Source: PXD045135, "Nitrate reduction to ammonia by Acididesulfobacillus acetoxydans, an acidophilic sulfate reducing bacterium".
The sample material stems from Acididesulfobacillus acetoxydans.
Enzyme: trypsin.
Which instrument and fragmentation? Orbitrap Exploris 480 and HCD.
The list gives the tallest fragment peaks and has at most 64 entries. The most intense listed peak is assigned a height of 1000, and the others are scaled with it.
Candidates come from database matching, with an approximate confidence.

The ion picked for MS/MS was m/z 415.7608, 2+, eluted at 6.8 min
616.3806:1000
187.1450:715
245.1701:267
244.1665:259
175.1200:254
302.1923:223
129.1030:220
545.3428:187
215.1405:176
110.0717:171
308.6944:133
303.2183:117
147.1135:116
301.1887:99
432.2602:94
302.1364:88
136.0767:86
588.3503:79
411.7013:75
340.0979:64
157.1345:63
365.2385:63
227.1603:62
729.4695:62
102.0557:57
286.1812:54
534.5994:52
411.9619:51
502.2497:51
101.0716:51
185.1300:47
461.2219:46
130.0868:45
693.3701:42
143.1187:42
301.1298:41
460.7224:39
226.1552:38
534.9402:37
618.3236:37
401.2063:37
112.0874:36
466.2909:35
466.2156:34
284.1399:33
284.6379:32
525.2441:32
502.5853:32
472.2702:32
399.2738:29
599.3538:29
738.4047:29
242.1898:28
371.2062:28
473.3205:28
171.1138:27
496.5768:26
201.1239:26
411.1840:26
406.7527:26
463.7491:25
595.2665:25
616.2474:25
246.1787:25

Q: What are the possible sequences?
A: TLAIEKR
Match probability: 99%

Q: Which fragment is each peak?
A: 102.0557 (immonium E); 112.0874 (immonium R-NH3); 157.1345 (internal-LA-CO); 175.1200 (y1+); 185.1300 (internal-LA); 187.1450 (a2+); 215.1405 (b2+); 286.1812 (b3+); 303.2183 (y2+); 308.6944 (y5++); 365.2385 (y6++); 406.7527 (parent-H2O++); 432.2602 (y3+); 545.3428 (y4+); 599.3538 (y5-NH3+); 616.3806 (y5+); 729.4695 (y6+)

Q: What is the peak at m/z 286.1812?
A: The annotation at m/z 286.1812 is b3+, which stands for the first 3 residues (TLA), charge 1+.

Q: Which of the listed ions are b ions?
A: b2 and b3.

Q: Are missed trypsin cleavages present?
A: n = 1; after K6.

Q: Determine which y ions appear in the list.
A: y1, y2, y3, y4, y5 and y6.